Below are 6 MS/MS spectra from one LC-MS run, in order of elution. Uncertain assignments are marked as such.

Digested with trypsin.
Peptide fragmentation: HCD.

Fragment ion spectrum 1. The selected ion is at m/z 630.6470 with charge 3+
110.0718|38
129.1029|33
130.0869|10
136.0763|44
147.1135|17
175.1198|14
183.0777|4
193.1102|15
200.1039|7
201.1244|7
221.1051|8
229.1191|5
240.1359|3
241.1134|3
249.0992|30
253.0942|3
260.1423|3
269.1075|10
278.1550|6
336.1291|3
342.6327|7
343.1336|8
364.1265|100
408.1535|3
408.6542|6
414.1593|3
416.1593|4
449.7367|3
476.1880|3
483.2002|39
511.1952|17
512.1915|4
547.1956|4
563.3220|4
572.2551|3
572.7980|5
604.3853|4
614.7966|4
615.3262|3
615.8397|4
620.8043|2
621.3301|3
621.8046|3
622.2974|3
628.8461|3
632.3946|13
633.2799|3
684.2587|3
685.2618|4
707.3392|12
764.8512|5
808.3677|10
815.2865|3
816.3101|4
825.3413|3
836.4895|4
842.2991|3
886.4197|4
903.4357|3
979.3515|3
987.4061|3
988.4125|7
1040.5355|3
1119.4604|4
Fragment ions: y1-H2O (129.10), y1 (147.11), y1-NH3 (130.09), b14^2 (808.37), b2 (200.10), b2-NH3 (183.08)
Putative IDs:
1. AQEVMKQEDAEDLQKK [0.60]

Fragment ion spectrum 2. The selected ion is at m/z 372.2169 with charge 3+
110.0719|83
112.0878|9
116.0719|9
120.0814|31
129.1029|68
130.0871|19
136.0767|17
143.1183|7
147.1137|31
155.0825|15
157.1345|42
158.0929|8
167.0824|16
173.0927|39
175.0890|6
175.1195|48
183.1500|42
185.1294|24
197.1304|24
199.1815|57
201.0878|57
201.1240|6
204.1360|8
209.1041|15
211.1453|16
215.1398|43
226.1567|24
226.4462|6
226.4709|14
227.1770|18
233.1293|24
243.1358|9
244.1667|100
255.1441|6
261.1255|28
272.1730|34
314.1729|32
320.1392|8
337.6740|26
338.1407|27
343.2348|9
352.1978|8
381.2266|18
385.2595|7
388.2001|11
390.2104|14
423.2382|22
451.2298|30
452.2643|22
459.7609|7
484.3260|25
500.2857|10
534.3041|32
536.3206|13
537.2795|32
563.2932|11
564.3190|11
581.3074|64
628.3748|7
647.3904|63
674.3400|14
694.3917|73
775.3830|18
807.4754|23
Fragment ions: immonium H (110.07), a2 (199.18), y1 (175.12), y4 (537.28), immonium F (120.08), y5^2 (337.67), y6 (775.38), b2 (227.18), y3 (390.21), y5 (674.34), y6^2 (388.20), immonium R-NH3 (112.09), y1-NH3 (158.09), internal LTH (352.20)
Putative IDs:
1. IILTHFSQR [0.99]
Molecular formula: C51H83N15O13; Explained intensity: 23%; Order not fixed by the main ion series: S7-Q8

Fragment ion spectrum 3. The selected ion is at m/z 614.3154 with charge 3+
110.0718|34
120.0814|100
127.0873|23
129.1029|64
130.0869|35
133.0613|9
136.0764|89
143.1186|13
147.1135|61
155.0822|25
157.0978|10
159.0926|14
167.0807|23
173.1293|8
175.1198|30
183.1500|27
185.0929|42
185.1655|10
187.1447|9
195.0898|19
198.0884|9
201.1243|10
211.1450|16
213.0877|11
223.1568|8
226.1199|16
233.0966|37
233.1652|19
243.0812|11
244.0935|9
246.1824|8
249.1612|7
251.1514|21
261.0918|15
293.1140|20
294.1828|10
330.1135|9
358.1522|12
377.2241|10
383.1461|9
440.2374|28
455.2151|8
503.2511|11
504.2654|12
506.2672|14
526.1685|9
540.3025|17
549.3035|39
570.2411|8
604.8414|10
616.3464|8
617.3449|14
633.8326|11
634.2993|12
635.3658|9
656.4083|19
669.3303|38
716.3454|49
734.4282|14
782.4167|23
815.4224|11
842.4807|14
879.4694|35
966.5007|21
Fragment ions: immonium Y (136.08), y1-H2O (129.10), y1 (147.11), y6 (716.35), b12^2 (669.33), y1-NH3 (130.09), b8-H2O (879.47), immonium H (110.07), b8-H2O^2 (440.24), b2 (251.15), b7 (734.43), b6-H2O (617.34), y4 (504.27), y7 (815.42), internal PDLED (570.24), internal PDLE (455.22), a2 (223.16)
Putative IDs:
1. HLPVSTVYEVPDLEDK [0.90]
Molecular formula: C83H129N19O28; Explained intensity: 39%; Order not fixed by the main ion series: H1-L2, P3-V7, Y8-E9, P11-D12, L13-D15
Apparently also in the isolation window: EMSPLYEMVK (2+), giving y2 (246.18), b2 (261.09), y3 (377.22), y4 (506.27), y6 (782.42), y8 (966.50)

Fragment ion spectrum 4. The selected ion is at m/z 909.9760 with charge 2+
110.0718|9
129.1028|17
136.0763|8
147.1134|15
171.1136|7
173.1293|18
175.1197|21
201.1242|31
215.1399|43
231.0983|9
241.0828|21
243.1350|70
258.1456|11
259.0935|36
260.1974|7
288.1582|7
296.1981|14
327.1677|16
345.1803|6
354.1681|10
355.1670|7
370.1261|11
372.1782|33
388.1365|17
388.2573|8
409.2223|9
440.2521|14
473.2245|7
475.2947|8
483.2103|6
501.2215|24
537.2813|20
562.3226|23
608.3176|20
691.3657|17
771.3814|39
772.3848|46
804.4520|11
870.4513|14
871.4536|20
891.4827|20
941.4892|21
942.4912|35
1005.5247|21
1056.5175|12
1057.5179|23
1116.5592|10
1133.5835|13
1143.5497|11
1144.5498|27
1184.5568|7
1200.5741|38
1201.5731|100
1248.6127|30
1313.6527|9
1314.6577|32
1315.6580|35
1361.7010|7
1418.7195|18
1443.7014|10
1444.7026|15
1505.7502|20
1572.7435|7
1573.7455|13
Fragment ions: b2 (201.12), y12 (1248.61), y6 (562.32), y10 (1005.52), y15 (1505.75), y9 (891.48), y14 (1418.72), a2 (173.13), y1-H2O (129.10), y7 (691.37), y1 (147.11), b3-H2O (296.20), b5-H2O (440.25), y11 (1133.58), y8 (804.45), internal ISG (258.15), y11-NH3 (1116.56), y4 (388.26), y5 (475.29), internal SIS (288.16), y2 (260.20), y13 (1361.70), internal SISG (345.18)
Putative IDs:
1. ISISGLDQNSLESSGAIK [0.99]
Molecular formula: C76H131N21O30; Explained intensity: 27%; Order not fixed by the main ion series: I1-S2, G15-A16

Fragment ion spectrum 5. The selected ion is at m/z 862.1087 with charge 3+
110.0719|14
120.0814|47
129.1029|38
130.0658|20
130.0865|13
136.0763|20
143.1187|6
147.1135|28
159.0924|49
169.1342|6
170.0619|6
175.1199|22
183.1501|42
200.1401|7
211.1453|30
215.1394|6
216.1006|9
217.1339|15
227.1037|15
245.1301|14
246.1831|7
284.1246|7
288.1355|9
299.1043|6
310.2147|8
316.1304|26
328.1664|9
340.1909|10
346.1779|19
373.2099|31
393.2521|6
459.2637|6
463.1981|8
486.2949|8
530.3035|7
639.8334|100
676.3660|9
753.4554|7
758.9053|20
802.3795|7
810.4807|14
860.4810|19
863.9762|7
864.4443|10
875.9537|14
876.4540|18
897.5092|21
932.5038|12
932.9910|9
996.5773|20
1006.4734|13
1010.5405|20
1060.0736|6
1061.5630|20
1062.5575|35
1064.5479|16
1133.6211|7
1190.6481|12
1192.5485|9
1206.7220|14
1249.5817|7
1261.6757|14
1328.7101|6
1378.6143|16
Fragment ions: immonium W (159.09), immonium F (120.08), y1-H2O (129.10), y3 (373.21), y1 (147.11), y9 (897.51), y10 (996.58), b12 (1378.61), y12 (1206.72), y8 (810.48), immonium H (110.07), y1-NH3 (130.09), b9 (1006.47), internal EPI (340.19), b10 (1192.55), y4 (486.29), internal PIV (310.21), b7 (802.38), y7 (753.46), b11 (1249.58), internal GEP (284.12)
Putative IDs:
1. LSFHTTDFGWGEPIVSGPVALPEK [0.99]
Molecular formula: C121H178N28O35; Explained intensity: 36%; Order not fixed by the main ion series: L1-D7, F8-G9, P13-I14, P18-A20, P22-E23

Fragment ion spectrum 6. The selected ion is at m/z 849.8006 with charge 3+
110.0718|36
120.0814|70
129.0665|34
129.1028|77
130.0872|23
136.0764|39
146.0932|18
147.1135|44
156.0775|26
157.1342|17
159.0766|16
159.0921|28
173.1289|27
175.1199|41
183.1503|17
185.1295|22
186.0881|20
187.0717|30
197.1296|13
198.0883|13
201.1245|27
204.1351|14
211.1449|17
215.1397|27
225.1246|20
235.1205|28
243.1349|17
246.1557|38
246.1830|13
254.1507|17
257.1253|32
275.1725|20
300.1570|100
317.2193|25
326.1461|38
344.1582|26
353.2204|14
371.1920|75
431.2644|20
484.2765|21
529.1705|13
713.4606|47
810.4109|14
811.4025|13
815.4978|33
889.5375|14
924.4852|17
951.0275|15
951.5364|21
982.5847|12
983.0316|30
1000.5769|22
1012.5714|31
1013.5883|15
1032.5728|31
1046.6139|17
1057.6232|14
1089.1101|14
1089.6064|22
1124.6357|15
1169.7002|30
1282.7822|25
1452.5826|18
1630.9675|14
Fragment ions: b3 (300.16), y1-H2O (129.10), b4 (371.19), y1 (147.11), immonium H (110.07), y10 (1012.57), y19^2 (1032.57), b2 (187.07), y18^2 (983.03), y1-NH3 (130.09), y20^2 isotope (1089.61), y18-CH4SO^2 isotope (951.54), b5 (484.28), y3 (275.17), y5 (431.26), a2 (159.08), y21^2 (1124.64), y18-CH4SO^2 (951.03), y20^2 (1089.11), y2 (204.14)
Putative IDs:
1. DALAIVAEVM(ox)HQIKPEEIIGVAGK [0.90]
Molecular formula: C113H191N29O35S; Explained intensity: 39%; Order not fixed by the main ion series: D1-A2, A7-K14, P15-I19, G20-V21